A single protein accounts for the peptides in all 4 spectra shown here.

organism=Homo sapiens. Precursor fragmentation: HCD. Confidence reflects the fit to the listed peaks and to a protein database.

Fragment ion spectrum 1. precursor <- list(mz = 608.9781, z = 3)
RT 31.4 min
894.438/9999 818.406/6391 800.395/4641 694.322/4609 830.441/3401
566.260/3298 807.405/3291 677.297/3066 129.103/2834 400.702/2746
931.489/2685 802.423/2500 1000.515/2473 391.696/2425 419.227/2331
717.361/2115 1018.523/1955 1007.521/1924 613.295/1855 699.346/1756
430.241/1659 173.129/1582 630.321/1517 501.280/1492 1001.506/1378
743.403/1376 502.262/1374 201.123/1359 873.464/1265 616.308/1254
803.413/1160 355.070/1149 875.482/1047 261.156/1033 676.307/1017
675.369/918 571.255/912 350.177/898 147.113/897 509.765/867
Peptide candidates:
- KPFDQTTISLQM[+15.9949]GTNK: 99%
Ions assigned: {"y1+": 147.113, "y2+": 261.156, "y4+": 419.227, "y5+": 566.260, "y6+": 694.322, "y7+": 807.405, "y8+": 894.438, "y9+": 1007.521, "y14++": 800.395, "b5+": 616.308, "b6+": 717.361, "b7+": 818.406, "b8+": 931.489, "b9+": 1018.523, "b9++": 509.765, "y1-H2O+": 129.103, "y5-CH4SO+": 502.262, "y6-CH4SO+": 630.321, "y6-H2O+": 676.307, "y6-NH3+": 677.297, "y7-CH4SO+": 743.403, "y8-CH4SO+": 830.441, "b6-H2O+": 699.346, "b6-H2O++": 350.177, "b7-H2O++": 400.702, "b9-H2O+": 1000.515, "b9-NH3+": 1001.506, "int. IS-CO": 173.129, "int. IS": 201.123}

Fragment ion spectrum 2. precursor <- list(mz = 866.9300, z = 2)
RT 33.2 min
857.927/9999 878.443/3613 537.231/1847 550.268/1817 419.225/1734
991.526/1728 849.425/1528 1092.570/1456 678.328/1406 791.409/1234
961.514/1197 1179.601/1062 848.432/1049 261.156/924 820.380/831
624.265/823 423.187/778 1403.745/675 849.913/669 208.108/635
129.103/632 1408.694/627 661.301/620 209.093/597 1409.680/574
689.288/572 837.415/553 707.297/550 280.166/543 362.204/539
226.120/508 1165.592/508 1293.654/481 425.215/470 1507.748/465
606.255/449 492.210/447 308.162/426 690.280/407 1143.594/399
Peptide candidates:
- QPVDNSTISLQMGTNK: 99%
Ions assigned: {"y2+": 261.156, "y3+": 362.204, "y4+": 419.225, "y5+": 550.268, "y6+": 678.328, "y7+": 791.409, "y8+": 878.443, "y9+": 991.526, "y10+": 1092.570, "y11+": 1179.601, "y12+": 1293.654, "y13+": 1408.694, "y14+": 1507.748, "b2+": 226.120, "y1-H2O+": 129.103, "y6-NH3+": 661.301, "b2-H2O+": 208.108, "b2-NH3+": 209.093, "b3-NH3+": 308.162, "b4-NH3+": 423.187, "b5-NH3+": 537.231, "b6-NH3+": 624.265, "b8-H2O+": 837.415, "b11-H2O+": 1165.592, "precursor-H2O++": 857.927}

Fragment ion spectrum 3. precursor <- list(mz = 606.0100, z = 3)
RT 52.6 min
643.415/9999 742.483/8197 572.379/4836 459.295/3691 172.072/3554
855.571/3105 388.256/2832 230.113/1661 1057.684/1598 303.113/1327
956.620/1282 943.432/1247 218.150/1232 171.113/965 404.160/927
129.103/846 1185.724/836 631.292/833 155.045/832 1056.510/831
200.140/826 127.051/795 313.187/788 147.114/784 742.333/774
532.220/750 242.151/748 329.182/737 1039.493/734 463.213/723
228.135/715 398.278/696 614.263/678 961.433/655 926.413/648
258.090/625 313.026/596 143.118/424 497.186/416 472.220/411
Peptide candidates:
- GNMTQVQTTLVALAGLAK: 90%
Ions assigned: {"y1+": 147.114, "y2+": 218.150, "y4+": 388.256, "y5+": 459.295, "y6+": 572.379, "y7+": 643.415, "y8+": 742.483, "y9+": 855.571, "y10+": 956.620, "y12+": 1185.724, "b2+": 172.072, "b3+": 303.113, "b4+": 404.160, "b5+": 532.220, "b6+": 631.292, "y1-H2O+": 129.103, "y2-H2O+": 200.140, "b2-NH3+": 155.045, "b6-NH3+": 614.263, "b9-H2O+": 943.432, "b10-H2O+": 1056.510, "int. VA-CO": 143.118, "int. VA": 171.113, "int. QV": 228.135, "int. TQ": 230.113, "int. LAG": 242.151, "int. ALAG": 313.187, "int. TQV": 329.182}

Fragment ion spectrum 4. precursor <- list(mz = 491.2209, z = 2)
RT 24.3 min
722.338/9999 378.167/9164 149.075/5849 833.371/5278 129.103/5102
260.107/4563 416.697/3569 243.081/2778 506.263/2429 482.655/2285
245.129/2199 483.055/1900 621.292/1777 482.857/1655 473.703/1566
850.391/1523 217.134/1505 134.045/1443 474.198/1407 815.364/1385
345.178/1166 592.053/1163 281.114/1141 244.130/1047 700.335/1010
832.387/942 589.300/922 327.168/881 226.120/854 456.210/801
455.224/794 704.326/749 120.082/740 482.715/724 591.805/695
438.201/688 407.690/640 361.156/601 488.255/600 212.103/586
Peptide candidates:
- MQTDKPFD: 99%
Ions assigned: {"y1+": 134.045, "y2+": 281.114, "y3+": 378.167, "y4+": 506.263, "y5+": 621.292, "y6+": 722.338, "y7+": 850.391, "b2+": 260.107, "b3+": 361.156, "y4-H2O+": 488.255, "y6-H2O+": 704.326, "y7-H2O+": 832.387, "y7-NH3+": 833.371, "y7-H2O++": 416.697, "b2-NH3+": 243.081, "int. PF-CO": 217.134, "int. DK": 244.130, "int. PF": 245.129, "int. TDK-H2O": 327.168, "int. TDK": 345.178, "F immonium": 120.082}

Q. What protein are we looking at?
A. Calponin-3 (CNN3, Q15417).

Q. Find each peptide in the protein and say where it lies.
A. GNMTQVQTTLVALAGLAK (113-130), MQTDKPFD (193-200), KPFDQTTISLQMGTNK (197-212), QPVDNSTISLQMGTNK (236-251).

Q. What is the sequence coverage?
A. 16% of the protein: 54 of 329 residues.